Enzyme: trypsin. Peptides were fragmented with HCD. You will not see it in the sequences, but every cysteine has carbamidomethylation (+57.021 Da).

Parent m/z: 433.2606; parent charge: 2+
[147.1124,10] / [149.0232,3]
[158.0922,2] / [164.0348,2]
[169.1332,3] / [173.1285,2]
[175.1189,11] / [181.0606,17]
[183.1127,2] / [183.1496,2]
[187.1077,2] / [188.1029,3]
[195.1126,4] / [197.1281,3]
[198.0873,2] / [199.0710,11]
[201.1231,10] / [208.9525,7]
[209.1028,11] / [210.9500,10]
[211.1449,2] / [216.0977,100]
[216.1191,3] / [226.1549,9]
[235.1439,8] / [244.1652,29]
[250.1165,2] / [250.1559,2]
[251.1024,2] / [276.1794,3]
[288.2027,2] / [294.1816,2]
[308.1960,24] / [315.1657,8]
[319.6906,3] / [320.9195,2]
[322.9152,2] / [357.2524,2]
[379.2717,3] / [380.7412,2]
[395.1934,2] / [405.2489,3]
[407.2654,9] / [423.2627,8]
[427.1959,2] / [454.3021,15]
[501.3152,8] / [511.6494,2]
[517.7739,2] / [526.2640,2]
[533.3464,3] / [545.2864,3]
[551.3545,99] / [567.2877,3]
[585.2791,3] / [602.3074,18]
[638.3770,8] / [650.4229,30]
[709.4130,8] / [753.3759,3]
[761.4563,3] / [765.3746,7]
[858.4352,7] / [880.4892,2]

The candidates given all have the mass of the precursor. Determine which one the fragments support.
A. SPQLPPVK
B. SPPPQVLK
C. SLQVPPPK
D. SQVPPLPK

D, peptide SQVPPLPK.

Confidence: very strong, 99%
Identified fragments: {"147.11": "y1", "169.13": "internal VP-CO", "183.15": "internal PL-CO", "188.10": "a2", "195.11": "internal PP", "197.13": "internal VP", "198.09": "b2-H2O", "199.07": "b2-NH3", "211.14": "internal PL", "216.10": "b2", "226.15": "y2-H2O", "244.17": "y2", "276.18": "y5 2+", "294.18": "internal VPP", "308.20": "internal PPL", "315.17": "b3", "357.25": "y3", "395.19": "b4-NH3", "405.25": "internal PPLP", "407.27": "internal VPPL", "454.30": "y4", "551.35": "y5", "650.42": "y6", "761.46": "y7-NH3"}